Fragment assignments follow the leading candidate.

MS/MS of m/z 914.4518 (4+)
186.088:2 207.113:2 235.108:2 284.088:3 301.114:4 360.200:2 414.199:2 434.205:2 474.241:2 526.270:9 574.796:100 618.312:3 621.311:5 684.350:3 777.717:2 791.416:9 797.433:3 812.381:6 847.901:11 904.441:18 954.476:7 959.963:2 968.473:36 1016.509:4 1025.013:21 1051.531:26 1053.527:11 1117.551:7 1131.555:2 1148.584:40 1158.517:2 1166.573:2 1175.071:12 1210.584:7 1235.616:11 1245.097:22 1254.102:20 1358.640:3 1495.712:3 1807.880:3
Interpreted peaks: 360.200 = y3 | 474.241 = y4 | 621.311 = y5 | 791.416 = y7 | 954.476 = y8 | 1051.531 = y9 | 526.270 = y9(2+) | 1148.584 = y10 | 574.796 = y10(2+) | 1235.616 = y11 | 618.312 = y11(2+) | 1016.509 = y19(2+) | 235.108 = b2 | 434.205 = b4 | 684.350 = b6 | 797.433 = b7 | 1158.517 = b10 | 1358.640 = b12 | 1495.712 = b13 | 812.381 = b14(2+) | 847.901 = b15(2+) | 1807.880 = b16 | 904.441 = b16(2+) | 968.473 = b17(2+) | 1025.013 = b18(2+) | 1053.527 = b19(2+) | 1117.551 = b20(2+) | 1175.071 = b21(2+) | 1210.584 = b22(2+) | 1254.102 = b23(2+) | 1131.555 = y10-NH3 | 959.963 = b17-NH3(2+) | 1245.097 = b23-H2O(2+) | 207.113 = a2 | 186.088 = int(GQ) | 301.114 = int(GQD) | 414.199 = int(LGQD)
Suggested sequence: AYAQIHLDDMTVHQALQLGQDASPPYGIFNGQR [secure, 99%]
Modifications: none
Formula: C161H244N46O50S
Monoisotopic mass: 3653.7685 Da
Cleavages seen: 23 of 32
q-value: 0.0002

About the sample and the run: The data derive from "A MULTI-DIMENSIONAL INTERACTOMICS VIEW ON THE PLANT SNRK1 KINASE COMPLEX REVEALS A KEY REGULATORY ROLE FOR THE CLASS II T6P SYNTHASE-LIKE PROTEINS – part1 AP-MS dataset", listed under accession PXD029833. The sample was prepared from Arabidopsis thaliana. The peptides result from digestion with trypsin.